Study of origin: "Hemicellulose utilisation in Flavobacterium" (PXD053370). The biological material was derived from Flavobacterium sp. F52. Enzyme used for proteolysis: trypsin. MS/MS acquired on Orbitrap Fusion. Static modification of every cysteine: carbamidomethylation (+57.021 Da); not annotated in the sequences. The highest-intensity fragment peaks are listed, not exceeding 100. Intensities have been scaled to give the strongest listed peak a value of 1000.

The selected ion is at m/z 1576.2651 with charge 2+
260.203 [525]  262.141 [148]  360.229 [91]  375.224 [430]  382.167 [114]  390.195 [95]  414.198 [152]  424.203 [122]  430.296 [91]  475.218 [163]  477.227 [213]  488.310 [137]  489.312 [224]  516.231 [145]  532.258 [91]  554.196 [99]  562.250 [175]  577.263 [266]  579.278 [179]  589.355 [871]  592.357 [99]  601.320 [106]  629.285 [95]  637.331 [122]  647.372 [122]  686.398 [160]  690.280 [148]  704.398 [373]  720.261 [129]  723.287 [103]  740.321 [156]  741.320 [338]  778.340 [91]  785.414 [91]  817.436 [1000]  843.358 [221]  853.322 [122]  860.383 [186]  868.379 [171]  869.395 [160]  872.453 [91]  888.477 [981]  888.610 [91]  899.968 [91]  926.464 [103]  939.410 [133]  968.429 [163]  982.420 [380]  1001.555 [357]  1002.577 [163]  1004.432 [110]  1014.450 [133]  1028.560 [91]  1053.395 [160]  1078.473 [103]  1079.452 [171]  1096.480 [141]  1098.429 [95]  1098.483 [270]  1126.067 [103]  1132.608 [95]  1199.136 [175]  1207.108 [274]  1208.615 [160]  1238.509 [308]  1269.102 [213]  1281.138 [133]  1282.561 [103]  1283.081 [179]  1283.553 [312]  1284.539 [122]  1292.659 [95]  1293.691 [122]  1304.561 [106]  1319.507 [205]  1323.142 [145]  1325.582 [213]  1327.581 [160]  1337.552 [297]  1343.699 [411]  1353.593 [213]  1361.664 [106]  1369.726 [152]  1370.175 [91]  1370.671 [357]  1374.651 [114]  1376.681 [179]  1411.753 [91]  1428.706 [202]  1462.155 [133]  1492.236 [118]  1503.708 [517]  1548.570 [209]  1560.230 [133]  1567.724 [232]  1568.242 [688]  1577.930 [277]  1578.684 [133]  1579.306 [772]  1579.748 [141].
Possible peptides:
* GNLEYYQNNWAPMNIVNELANNTLDIK 98%
Modifications: none
Formula: C139H211N37O45S
Calculated mass: 3150.5080 Da
Bonds covered: 15 of 26
Neutral mass: 3150.516 Da
Assignments: y3 375.22, y4 488.31, y5 589.36, y7 817.44, y8 888.48, y9 1001.56, y12 1343.70, y16(2+) 899.97, b4 414.20, b5 577.26, b6 740.32, b7 868.38, b8 982.42, b9 1096.48, b10 1282.56, b11 1353.59, b6-NH3 723.29, b9-H2O 1078.47, b9-NH3 1079.45, a11 1325.58, prec-NH3(2+) 1567.72